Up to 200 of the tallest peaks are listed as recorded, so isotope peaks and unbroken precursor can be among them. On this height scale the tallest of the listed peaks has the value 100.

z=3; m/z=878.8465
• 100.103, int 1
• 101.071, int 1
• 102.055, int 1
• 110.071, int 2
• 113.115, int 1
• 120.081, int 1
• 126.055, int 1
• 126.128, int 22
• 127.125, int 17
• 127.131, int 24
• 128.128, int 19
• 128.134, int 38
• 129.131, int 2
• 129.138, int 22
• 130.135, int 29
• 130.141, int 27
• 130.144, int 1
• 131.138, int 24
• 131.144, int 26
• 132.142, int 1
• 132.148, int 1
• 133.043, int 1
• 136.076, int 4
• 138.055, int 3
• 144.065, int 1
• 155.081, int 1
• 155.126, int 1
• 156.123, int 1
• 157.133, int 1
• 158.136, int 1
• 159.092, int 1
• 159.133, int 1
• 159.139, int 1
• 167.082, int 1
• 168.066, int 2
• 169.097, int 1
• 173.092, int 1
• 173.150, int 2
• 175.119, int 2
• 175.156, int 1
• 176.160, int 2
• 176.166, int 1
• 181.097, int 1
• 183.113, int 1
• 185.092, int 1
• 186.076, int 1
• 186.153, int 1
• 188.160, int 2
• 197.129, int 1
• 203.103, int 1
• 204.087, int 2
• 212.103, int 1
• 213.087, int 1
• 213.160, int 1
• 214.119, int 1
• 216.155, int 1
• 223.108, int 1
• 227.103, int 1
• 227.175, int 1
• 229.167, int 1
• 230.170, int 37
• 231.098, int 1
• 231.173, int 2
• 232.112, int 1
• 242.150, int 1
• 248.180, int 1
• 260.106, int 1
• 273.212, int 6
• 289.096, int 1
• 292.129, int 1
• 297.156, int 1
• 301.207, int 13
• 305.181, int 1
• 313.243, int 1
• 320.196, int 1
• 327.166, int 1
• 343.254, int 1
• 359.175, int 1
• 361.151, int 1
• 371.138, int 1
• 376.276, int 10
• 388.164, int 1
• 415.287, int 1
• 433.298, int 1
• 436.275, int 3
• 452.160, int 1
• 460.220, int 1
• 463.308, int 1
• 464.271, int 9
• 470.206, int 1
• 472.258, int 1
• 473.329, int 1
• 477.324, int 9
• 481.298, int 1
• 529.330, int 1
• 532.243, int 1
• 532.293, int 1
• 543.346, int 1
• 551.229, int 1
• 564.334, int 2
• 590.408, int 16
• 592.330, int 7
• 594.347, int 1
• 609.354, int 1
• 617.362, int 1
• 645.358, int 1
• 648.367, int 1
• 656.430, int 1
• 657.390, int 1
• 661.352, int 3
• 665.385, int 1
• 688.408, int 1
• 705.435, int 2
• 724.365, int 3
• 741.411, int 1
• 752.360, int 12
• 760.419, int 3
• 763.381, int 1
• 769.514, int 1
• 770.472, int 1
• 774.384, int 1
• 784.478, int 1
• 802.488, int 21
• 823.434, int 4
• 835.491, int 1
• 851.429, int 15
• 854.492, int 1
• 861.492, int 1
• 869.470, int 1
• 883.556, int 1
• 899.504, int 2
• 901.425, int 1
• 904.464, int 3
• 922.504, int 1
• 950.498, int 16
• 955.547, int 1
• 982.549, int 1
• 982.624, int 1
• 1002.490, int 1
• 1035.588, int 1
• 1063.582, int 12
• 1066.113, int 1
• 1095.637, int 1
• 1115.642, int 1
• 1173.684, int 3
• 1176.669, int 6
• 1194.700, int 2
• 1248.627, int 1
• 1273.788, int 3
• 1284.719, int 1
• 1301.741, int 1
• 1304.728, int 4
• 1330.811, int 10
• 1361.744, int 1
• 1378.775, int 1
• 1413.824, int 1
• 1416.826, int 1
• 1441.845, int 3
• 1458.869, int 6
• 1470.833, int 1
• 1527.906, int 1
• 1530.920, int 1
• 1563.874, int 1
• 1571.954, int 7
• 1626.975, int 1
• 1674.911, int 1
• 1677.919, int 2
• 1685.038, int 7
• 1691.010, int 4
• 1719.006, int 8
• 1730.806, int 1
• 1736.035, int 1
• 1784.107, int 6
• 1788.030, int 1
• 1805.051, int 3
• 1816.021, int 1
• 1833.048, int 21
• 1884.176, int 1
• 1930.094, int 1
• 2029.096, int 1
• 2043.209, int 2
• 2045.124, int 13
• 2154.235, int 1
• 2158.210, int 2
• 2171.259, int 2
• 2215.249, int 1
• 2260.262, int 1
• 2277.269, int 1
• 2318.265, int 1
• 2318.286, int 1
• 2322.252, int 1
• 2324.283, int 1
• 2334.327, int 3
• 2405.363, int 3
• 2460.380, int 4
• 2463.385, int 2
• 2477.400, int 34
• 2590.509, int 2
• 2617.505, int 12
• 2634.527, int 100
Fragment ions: Q immonium = 101.071 | reporter = 126.128 | reporter = 127.125 | reporter = 127.131 | reporter = 128.128 | reporter = 128.134 | reporter = 129.131 | reporter = 129.138 | reporter = 130.135 | reporter = 130.141 | reporter = 130.144 | reporter = 131.138 | reporter = 131.144 | reporter isotope = 132.142 | reporter isotope = 132.148 | C(cam) immonium = 133.043 | Y immonium = 136.076 | internal-PD-CO = 185.092 | internal-NP = 212.103 | internal-PD = 213.087 | internal-VL = 213.160 | internal-LL = 227.175 | tag ion = 230.170 | tag ion isotope = 231.173 | internal-C(cam)V-CO = 232.112 | internal-LQ = 242.150 | internal-C(cam)V = 260.106 | a1 = 273.212 | internal-QC(cam) = 289.096 | internal-YQ = 292.129 | b1 = 301.207 | internal-C(cam)VV = 359.175 | y1 = 376.276 | internal-QC(cam)V = 388.164 | internal-GK(tmt) = 415.287 | a2 = 436.275 | internal-YQC(cam) = 452.160 | b2 = 464.271 | internal-C(cam)VVL = 472.258 | y2 = 477.324 | internal-GK(tmt)N = 529.330 | internal-QGK(tmt) = 543.346 | internal-YQC(cam)V = 551.229 | a3 = 564.334 | y3 = 590.408 | b3 = 592.330 | internal-LQGK(tmt) = 656.430 | y8-NH3++ = 657.390 | y4-NH3 = 688.408 | y4 = 705.435 | a4 = 724.365 | b4 = 752.360 | y5-H2O = 784.478 | y5 = 802.488 | a5 = 823.434 | b5 = 851.429 | y12-H2O++ = 883.556 | y6-NH3 = 899.504 | a6 = 922.504 | b6 = 950.498 | a7 = 1035.588 | b7 = 1063.582 | b8 = 1176.669 | y7 = 1273.788 | b9 = 1304.728 | y8 = 1330.811 | b10 = 1361.744 | y9-NH3 = 1441.845 | y9 = 1458.869 | y10 = 1571.954 | y11 = 1685.038 | a11 = 1691.010 | b11 = 1719.006 | y12 = 1784.107 | a12 = 1805.051 | b12-NH3 = 1816.021 | b12 = 1833.048 | b13 = 1930.094 | y14 = 2043.209 | b14 = 2045.124 | y15-NH3 = 2154.235 | b15 = 2158.210 | y15 = 2171.259 | y16 = 2334.327 | precursor = 2634.527
Leading candidate: (tmt)-AYQC(cam)VVLLQGK(tmt)NPDITK(tmt), 0.99
Modifications: a TMT 6/10/11-plex tag on the N-terminus, carbamidomethylation on C4, a TMT 6/10/11-plex tag on K11 and a TMT 6/10/11-plex tag on K17 | Formula: C110[13C]12H203N26[15N]3O32S | Error: -0.2 ppm | Explained intensity: 82% | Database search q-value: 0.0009 | Source protein: Arginine--tRNA ligase, cytoplasmic (RARS1, P54136) | Residues the ladder does not order: none

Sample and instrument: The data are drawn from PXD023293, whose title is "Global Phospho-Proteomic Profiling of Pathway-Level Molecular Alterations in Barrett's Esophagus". Sample organism: Homo sapiens. Proteolysis: trypsin. These spectra were measured on Q Exactive HF-X. Multiply charged fragments may be listed at their singly charged m/z, since the data were charge-deconvoluted.